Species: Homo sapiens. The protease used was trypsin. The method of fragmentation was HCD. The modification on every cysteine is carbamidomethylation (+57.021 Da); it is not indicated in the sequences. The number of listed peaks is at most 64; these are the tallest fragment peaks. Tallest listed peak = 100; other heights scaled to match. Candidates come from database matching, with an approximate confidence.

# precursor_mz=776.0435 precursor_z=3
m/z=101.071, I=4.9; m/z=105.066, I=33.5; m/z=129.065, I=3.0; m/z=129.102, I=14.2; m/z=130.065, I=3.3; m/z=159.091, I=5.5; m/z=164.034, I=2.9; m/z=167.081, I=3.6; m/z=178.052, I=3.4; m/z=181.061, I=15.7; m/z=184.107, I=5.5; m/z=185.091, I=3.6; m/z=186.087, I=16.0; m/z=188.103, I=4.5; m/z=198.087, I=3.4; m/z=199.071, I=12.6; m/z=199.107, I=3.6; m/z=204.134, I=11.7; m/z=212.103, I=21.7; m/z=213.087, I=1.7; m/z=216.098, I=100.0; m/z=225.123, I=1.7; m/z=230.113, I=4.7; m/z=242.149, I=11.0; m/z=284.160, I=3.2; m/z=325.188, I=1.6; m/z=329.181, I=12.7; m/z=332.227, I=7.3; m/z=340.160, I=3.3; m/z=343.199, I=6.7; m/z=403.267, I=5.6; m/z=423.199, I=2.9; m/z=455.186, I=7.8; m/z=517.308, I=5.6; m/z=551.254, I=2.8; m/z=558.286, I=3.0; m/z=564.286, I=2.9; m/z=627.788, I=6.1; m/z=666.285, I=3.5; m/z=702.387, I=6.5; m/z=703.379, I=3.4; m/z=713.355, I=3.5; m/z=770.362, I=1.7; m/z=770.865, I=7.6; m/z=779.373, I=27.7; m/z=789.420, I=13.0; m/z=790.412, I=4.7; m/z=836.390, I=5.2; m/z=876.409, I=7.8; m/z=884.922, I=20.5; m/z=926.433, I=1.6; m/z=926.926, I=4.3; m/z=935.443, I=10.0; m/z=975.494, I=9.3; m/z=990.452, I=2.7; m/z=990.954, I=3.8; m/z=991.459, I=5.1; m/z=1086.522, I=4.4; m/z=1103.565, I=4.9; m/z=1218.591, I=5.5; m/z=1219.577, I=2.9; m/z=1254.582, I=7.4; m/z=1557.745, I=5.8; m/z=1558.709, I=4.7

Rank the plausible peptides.
SQIQTPNPNQDQWSGQNAKGK
Estimated confidence: firm, 99%

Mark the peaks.
m/z 101.071: Imm-Q
m/z 129.102: y(1)-H2O
m/z 159.091: Imm-W
m/z 184.107: internal-PN-CO
m/z 186.087: internal-GQ
m/z 188.103: a(2)
m/z 198.087: b(2)-H2O
m/z 199.071: b(2)-NH3
m/z 199.107: internal-TP
m/z 204.134: y(2)
m/z 212.103: internal-PN
m/z 216.098: b(2)
m/z 230.113: internal-QT
m/z 242.149: internal-QI
m/z 325.188: internal-IQT-H2O
m/z 329.181: b(3)
m/z 332.227: y(3)
m/z 340.160: internal-PNQ
m/z 343.199: internal-IQT
m/z 403.267: y(4)
m/z 423.199: internal-PNPN
m/z 455.186: internal-PNQD
m/z 517.308: y(5)
m/z 551.254: internal-PNPNQ
m/z 558.286: b(5)
m/z 666.285: internal-PNPNQD
m/z 702.387: y(7)
m/z 770.362: precursor-NH3^3+
m/z 770.865: y(14)-NH3^2+
m/z 779.373: y(14)^2+
m/z 789.420: y(8)
m/z 836.390: y(15)^2+
m/z 876.409: y(16)-NH3^2+
m/z 884.922: y(16)^2+
m/z 926.433: y(17)-H2O^2+
m/z 926.926: y(17)-NH3^2+
m/z 935.443: y(17)^2+
m/z 975.494: y(9)
m/z 990.954: y(18)-NH3^2+
m/z 991.459: y(18)-NH3^2+ isotope
m/z 1086.522: y(10)-NH3
m/z 1103.565: y(10)
m/z 1218.591: y(11)
m/z 1557.745: y(14)

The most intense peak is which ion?
The identity of the m/z 216.098 peak is b(2): the first 2 residues (SQ), charge 1+.